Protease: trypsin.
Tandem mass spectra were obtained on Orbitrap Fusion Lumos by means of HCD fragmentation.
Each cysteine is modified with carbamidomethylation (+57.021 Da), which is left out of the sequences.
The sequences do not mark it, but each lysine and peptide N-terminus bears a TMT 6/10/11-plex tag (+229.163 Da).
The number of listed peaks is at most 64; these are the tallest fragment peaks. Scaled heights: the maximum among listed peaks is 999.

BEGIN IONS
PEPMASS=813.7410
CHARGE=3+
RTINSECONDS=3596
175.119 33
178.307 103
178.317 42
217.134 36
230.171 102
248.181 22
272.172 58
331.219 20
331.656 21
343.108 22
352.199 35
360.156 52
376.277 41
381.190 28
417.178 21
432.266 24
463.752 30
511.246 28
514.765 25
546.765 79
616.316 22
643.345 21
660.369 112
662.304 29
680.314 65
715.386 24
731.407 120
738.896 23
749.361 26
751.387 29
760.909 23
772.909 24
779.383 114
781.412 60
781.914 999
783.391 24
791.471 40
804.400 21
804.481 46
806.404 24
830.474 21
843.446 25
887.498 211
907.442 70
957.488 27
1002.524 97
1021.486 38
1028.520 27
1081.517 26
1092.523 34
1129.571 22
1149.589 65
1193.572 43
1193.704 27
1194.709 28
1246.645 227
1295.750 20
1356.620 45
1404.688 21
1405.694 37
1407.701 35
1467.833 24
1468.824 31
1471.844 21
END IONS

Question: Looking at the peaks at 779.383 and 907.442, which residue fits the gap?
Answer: Here the gap is 128.059, a match for glutamine (Q) with its residue mass of 128.059.

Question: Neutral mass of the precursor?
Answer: 2438.201 Da, which is the difference m/z − 1.00728 multiplied by 3.

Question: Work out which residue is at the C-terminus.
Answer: Arginine, written R.

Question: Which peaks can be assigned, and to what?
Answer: 175.119 is y1+ | 660.369 is y6+ | 731.407 is y7+ | 830.474 is y8+ | 887.498 is y9+ | 1002.524 is y10+ | 1149.589 is y11+ | 1246.645 is y12+ | 680.314 is b4+ | 779.383 is b5+ | 907.442 is b6+ | 1021.486 is b7+ | 1092.523 is b8+ | 1193.572 is b9+ | 643.345 is y6-NH3+ | 616.316 is b4-CH4SO+ | 662.304 is b4-H2O+ | 715.386 is b5-CH4SO+ | 843.446 is b6-CH4SO+ | 957.488 is b7-CH4SO+ | 1028.520 is b8-CH4SO+ | 1129.571 is b9-CH4SO+ | 751.387 is a5+ | 360.156 is internal PFN[Deamidated] | 417.178 is internal PFN[Deamidated]G | 230.171 is cleaved tag

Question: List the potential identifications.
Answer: DM[Oxidation]STVQNATPFN[Deamidated]GVAPSTTVR
Match probability: 0.99

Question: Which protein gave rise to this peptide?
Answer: Nitrilase 1 (NIT1, P32961), residues 6 to 26 (other genes whose proteins hold it: 1).